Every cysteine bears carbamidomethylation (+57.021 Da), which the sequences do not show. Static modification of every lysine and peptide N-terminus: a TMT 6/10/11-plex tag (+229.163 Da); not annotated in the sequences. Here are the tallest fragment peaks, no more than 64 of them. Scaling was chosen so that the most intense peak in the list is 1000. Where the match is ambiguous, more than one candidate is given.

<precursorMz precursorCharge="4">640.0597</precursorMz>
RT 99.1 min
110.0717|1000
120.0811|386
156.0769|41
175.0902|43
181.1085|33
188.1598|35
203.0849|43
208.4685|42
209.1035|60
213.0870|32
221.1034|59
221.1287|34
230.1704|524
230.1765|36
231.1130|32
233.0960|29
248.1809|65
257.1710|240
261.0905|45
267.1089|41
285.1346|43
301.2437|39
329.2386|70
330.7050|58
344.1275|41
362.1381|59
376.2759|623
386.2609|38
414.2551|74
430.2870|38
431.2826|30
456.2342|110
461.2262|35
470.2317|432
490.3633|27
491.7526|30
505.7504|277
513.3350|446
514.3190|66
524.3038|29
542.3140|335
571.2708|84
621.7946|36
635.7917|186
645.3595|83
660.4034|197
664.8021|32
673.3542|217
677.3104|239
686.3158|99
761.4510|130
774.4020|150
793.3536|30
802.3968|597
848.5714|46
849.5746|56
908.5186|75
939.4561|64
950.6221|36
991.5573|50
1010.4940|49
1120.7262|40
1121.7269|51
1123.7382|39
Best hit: PSQMEHAMETMM[+15.9949]FTFHK (0.50); PSQMEHAMETM[+15.9949]MFTFHK (0.45)
The site of the modification is ambiguous.
Source protein: Protein S100-A10 (S100A10, P60903); Taxon: Homo sapiens
Peak identities under the best match:
376.2759,y1 +K
513.3350,y2 +H
257.1710,y2++
660.4034,y3 +F
330.7050,y3++
761.4510,y4 +T
908.5186,y5 +F
414.2551,b2 +PS
542.3140,b3 +Q
673.3542,b4 +M
802.3968,b5 +E
939.4561,b6 +H
470.2317,b6++
1010.4940,b7 +A
505.7504,b7++
571.2708,b8++ +M
635.7917,b9++ +E
686.3158,b10++ +T
991.5573,y6-CH4SO
524.3038,b3-H2O
461.2262,b6-H2O++
677.3104,b10-H2O++
386.2609,a2
514.3190,a3
645.3595,a4
774.4020,a5
175.0902,internal AM-CO
181.1085,internal HA-CO
203.0849,internal AM
209.1035,internal HA
233.0960,internal TM
261.0905,internal ME
267.1089,internal EH
285.1346,internal FH
344.1275,internal MET-H2O
362.1381,internal MET
110.0717,imm(H)
120.0811,imm(F)
230.1704,whole tag

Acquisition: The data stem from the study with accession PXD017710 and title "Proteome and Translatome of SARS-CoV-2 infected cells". Organism: Homo sapiens. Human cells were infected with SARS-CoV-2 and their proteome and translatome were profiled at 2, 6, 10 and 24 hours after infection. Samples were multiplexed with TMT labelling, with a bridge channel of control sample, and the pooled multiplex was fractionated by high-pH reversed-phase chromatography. Conditions of this sample: run type: fraction series; material: cells; fraction: 8. Digest: trypsin. The spectra come from Q Exactive HF, and fragmentation was by HCD.